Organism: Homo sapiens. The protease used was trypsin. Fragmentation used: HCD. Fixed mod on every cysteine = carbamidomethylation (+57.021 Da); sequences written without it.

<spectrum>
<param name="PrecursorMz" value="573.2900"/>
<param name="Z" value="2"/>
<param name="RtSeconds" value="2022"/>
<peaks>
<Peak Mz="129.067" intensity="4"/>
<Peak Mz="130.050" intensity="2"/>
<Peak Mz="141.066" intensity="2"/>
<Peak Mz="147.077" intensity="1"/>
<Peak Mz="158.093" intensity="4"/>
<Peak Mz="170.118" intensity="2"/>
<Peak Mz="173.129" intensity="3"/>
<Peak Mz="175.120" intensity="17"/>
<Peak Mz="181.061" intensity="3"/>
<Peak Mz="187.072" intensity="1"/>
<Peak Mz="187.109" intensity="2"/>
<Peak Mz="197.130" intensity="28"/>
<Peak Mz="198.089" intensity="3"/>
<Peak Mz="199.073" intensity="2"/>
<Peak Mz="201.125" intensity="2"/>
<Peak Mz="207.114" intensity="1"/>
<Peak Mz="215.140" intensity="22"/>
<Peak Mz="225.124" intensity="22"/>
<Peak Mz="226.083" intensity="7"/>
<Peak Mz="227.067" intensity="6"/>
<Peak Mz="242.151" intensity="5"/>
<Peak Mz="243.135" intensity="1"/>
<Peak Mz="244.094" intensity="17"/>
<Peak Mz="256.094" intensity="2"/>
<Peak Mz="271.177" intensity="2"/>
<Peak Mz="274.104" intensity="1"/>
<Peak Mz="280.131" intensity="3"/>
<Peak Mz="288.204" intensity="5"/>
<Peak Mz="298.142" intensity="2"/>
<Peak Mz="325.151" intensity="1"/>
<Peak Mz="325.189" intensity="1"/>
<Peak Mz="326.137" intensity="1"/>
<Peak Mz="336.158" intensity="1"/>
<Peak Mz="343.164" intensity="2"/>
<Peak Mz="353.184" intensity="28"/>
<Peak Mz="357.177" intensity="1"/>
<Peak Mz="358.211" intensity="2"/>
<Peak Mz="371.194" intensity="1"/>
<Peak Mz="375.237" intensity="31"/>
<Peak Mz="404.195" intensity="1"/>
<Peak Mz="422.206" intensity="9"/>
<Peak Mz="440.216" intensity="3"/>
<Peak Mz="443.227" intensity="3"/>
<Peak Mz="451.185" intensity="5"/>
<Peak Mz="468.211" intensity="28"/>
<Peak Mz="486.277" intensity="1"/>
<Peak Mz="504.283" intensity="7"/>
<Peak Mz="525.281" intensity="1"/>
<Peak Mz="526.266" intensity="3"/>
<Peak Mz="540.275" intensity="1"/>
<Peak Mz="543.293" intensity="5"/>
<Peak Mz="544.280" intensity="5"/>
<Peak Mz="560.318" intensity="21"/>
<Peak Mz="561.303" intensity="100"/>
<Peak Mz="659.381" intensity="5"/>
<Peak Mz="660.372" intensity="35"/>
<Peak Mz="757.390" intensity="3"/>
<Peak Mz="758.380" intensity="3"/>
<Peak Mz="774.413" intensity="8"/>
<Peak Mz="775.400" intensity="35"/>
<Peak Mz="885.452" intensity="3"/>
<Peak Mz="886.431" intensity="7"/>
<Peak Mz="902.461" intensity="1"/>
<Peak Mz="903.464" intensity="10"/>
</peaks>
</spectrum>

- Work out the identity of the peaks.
  - y1, 175.120
- y2, 288.204
- y3, 375.237
- y4, 504.283
- y5, 561.303
- y6, 660.372
- y7, 775.400
- y8, 903.464
- b2, 243.135
- b3, 371.194
- y1-NH3, 158.093
- y2-NH3, 271.177
- y3-NH3, 358.211
- y5-H2O, 543.293
- y5-NH3, 544.280
- y7-H2O, 757.390
- y8-H2O, 885.452
- y8-NH3, 886.431
- y8-H2O++, 443.227
- b2-H2O, 225.124
- b3-H2O, 353.184
- b4-H2O, 468.211
- a2, 215.140
- int(SL-CO), 173.129
- int(GQ(+0.98)), 187.072
- int(SL), 201.125
- int(LQ), 242.151
- int(QD), 244.094
- int(GQ(+0.98)S-H2O), 256.094
- int(GQ(+0.98)S), 274.104
- int(QDV), 343.164
- int(LQD), 357.177

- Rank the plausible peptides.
  * ELQDVGQ(+0.98)SLR (0.90)